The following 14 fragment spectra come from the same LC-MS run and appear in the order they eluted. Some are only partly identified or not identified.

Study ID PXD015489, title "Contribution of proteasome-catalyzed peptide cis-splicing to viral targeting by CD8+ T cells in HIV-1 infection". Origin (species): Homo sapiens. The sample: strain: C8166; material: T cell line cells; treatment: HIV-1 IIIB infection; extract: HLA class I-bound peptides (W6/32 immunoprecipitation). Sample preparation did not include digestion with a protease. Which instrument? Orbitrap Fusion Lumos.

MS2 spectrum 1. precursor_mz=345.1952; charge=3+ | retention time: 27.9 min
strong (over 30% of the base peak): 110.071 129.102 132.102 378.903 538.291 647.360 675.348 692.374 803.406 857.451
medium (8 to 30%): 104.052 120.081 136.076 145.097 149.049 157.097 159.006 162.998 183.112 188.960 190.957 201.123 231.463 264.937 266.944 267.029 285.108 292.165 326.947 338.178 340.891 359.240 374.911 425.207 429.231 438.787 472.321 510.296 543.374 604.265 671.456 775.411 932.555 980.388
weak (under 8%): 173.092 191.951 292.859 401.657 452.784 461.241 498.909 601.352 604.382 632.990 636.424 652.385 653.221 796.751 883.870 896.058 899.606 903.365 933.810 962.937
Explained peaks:
  132.102 y1
  425.207 b3
  538.291 b4
  675.348 b5
  338.178 b5++
  803.406 b6
  510.296 a4
  775.411 a6
  104.052 M immonium
  110.071 H immonium
Best candidate: MRHLHQVL
Reliability: high, 85%
Alternative assignments: none found

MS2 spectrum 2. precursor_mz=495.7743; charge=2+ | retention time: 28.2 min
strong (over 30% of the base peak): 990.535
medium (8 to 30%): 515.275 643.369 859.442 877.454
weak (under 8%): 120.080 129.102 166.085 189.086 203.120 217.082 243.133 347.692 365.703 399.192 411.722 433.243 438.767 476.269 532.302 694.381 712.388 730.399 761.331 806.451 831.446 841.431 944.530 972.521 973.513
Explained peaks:
  476.269 y4
  515.275 b4
  643.369 b5
  730.399 b6
  365.703 b6++
  859.442 b7
  243.133 y2-H2O
  712.388 b6-H2O
  841.431 b7-H2O
  831.446 a7
  990.535 prec
Best candidate: NRMIKSEL
Reliability: high, 85%
Alternative assignments: none found

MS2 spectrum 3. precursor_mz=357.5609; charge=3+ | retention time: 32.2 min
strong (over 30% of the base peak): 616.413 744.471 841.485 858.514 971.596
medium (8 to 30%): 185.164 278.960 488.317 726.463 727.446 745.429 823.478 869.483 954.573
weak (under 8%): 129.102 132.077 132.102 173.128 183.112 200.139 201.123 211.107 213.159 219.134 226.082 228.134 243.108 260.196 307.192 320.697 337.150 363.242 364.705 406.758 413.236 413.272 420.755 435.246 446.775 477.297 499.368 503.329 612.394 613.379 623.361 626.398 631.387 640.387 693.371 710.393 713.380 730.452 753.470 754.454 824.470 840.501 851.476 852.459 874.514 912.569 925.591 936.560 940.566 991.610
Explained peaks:
  132.102 y1
  219.134 y2
  488.317 y4
  616.413 y5
  744.471 y6
  858.514 y7
  971.596 y8
  213.159 b2
  201.123 y2-H2O
  726.463 y6-H2O
  727.446 y6-NH3
  840.501 y7-H2O
  841.485 y7-NH3
  420.755 y7-H2O++
  954.573 y8-NH3
  477.297 y8-H2O++
  185.164 a2
  200.139 int. LN-CO
  228.134 int. LN
  243.108 int. NQ
Best candidate: VLNQKRLSL
Reliability: very high, 98%
Alternative assignments: none found

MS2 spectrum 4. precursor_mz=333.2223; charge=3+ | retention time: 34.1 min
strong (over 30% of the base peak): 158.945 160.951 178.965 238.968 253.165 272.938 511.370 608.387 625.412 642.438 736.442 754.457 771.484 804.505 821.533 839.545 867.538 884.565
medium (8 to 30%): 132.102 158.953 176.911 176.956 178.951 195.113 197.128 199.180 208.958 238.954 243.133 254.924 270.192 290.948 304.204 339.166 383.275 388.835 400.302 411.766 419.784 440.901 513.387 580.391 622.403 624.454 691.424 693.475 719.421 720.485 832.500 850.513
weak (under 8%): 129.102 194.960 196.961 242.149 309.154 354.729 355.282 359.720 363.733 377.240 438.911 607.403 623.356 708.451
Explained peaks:
  132.102 y1
  771.484 y6
  884.565 y7
  383.275 b3
  511.370 b4
  625.412 b5
  377.240 b6++
  754.457 y6-NH3
  867.538 y7-NH3
  607.403 b5-H2O
  608.387 b5-NH3
  304.204 b5-H2O++
  736.442 b6-NH3
  199.180 a2
  355.282 a3
Best candidate: ILRKNQIL
Reliability: moderate, 70%
Alternative assignments: ILRLKNQL, very low, 25%

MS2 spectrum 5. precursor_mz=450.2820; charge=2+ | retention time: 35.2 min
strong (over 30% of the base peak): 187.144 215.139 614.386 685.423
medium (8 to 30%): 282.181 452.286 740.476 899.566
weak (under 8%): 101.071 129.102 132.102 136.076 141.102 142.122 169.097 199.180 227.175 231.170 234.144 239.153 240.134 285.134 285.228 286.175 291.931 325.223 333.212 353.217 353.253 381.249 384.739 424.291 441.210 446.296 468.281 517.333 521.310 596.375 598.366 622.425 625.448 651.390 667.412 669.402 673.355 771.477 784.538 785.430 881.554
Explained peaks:
  234.144 y2
  333.212 y3
  446.296 y4
  517.333 y5
  614.386 y6
  685.423 y7
  215.139 b2
  286.175 b3
  129.102 y1-H2O
  596.375 y6-H2O
  667.412 y7-H2O
  187.144 a2
  141.102 int. AP-CO
  169.097 int. AP
  240.134 int. APA
  282.181 int. IAP
  353.217 int. IAPA
  381.249 int. PALV
  468.281 int. PALVS
Best candidate: TIAPALVSK
Reliability: very high, 98%
Alternative assignments: none found

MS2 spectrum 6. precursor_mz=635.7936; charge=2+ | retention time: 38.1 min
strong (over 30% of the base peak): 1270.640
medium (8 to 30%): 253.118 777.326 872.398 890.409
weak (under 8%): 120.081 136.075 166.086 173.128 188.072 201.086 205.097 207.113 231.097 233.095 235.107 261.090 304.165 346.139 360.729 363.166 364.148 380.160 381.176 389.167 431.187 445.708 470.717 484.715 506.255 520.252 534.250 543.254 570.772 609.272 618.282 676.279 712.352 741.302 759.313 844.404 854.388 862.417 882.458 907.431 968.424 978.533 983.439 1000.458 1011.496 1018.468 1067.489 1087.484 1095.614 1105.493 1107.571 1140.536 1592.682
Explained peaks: none made
Best candidate: no confident match

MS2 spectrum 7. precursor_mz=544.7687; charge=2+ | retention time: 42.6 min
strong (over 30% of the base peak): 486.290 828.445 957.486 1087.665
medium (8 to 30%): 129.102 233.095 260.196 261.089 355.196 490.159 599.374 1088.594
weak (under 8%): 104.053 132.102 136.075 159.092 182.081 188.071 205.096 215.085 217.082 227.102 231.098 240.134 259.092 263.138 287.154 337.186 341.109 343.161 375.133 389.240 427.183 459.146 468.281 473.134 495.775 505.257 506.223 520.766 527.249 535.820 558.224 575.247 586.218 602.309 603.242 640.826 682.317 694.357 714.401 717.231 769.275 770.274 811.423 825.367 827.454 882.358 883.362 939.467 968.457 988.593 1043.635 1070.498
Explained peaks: none made
Best candidate: unidentified

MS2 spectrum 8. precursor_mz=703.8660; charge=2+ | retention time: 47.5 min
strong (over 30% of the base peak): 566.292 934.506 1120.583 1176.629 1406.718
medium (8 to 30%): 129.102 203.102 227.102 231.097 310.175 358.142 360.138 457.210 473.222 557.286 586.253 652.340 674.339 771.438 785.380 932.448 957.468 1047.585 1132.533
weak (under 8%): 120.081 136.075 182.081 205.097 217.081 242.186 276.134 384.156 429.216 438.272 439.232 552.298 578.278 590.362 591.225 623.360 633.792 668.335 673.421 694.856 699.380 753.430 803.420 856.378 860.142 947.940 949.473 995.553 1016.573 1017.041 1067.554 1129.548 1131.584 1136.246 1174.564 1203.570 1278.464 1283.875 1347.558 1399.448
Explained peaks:
  182.081 y1
  310.175 y2
  438.272 y3
  771.438 y6
  934.506 y7
  1047.585 y8
  1176.629 y9
  231.097 b2
  360.138 b3
  473.222 b4
  856.378 b7
  203.102 a2
  694.856 prec-H2O++
  1406.718 prec
  384.156 int. YGY
  136.075 Y immonium
Best candidate: TEELYGYLKKY
Reliability: very high, 99%
Alternative assignments: none found

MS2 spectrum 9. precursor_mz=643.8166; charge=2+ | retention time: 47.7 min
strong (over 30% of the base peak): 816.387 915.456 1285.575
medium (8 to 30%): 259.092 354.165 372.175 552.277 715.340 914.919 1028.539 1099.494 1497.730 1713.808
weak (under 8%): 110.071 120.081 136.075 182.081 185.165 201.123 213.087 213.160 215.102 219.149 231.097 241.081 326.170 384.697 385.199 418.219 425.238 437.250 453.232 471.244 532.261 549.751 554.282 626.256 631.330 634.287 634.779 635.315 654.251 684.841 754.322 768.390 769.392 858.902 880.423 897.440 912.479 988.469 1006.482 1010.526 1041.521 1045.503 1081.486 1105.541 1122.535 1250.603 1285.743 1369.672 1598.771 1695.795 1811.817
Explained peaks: none made
Best candidate: unidentified

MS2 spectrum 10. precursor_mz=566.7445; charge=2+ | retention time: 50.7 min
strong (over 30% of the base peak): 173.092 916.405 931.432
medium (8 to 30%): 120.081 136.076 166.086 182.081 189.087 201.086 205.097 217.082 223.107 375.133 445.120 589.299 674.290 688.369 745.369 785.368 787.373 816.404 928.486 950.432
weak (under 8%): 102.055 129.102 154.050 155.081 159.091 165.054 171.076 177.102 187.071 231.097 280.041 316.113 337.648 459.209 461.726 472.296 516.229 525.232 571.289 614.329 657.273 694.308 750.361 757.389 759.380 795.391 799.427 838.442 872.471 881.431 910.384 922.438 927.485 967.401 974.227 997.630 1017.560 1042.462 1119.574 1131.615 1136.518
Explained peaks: none made
Best candidate: unknown
Some peaks fit a peptide that may have been co-isolated: AEDAMRLYY/2 at m/z 566.26, with y1 182.081, b2 201.086, b3 316.113, y4 614.329, b6 674.290, y5 745.369, b7 787.373, y6 816.404, y7 931.432

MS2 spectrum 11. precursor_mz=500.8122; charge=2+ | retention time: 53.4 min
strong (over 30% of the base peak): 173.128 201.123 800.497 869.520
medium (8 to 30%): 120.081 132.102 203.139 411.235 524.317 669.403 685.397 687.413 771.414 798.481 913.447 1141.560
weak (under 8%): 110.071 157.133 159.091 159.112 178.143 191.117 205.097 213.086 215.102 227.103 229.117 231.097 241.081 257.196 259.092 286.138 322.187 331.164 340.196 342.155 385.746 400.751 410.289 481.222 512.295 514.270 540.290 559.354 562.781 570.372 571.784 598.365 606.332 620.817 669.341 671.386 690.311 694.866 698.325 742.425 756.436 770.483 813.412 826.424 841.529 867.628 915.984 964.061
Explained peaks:
  132.102 y1
  203.139 y2
  559.354 y5
  687.413 y6
  800.497 y7
  400.751 y7++
  201.123 b2
  598.365 b5
  685.397 b6
  798.481 b7
  869.520 b8
  669.403 y6-H2O
  173.128 a2
  570.372 a5
  770.483 a7
Best candidate: SILQRSLAI
Reliability: very high, 98%
Alternative assignments: none found
Probable second peptide in the scan: EEVDLSKDIQHW/3 at m/z 500.24, with y1 205.097, b2 259.092, y2 342.155, y5 698.325, y6 826.424, y7 913.447, y9 1141.560

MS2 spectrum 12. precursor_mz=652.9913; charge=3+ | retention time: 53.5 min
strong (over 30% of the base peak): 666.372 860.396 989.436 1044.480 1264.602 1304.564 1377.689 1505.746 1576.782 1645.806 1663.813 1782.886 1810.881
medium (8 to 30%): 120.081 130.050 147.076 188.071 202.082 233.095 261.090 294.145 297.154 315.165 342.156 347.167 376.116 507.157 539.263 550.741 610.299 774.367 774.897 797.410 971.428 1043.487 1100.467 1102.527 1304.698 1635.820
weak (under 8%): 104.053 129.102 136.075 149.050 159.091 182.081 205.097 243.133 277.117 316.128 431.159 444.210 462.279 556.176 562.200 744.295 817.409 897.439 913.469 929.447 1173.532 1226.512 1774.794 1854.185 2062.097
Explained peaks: none made
Best candidate: no peptide assigned

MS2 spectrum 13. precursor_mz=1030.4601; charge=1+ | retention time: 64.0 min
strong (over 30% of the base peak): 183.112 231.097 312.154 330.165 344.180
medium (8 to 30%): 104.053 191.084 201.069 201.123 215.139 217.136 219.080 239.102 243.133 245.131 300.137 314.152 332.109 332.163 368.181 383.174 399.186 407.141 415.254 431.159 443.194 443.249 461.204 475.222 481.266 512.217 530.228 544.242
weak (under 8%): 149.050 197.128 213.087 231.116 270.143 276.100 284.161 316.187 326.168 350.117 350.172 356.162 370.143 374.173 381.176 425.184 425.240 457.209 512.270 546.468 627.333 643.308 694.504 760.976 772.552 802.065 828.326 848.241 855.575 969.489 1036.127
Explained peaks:
  239.102 y2
  370.143 y3
  201.123 b2
  330.165 b3
  443.249 b4
  425.240 b4-H2O
  643.308 b6-H2O
  415.254 a4
  104.053 M immonium
Best candidate: VTEIMSMGY
Reliability: high, 90%
Alternative assignments: none found

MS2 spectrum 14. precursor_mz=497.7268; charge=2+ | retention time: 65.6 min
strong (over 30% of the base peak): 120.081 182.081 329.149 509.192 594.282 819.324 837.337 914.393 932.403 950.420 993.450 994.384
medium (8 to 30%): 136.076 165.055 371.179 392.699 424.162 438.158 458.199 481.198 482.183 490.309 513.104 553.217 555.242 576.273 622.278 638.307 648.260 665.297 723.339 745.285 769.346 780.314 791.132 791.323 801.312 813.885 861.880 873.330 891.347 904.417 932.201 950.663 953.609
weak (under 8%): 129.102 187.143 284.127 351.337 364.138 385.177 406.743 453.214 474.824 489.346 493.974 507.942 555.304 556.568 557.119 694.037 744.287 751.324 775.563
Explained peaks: none made
Best candidate: no peptide assigned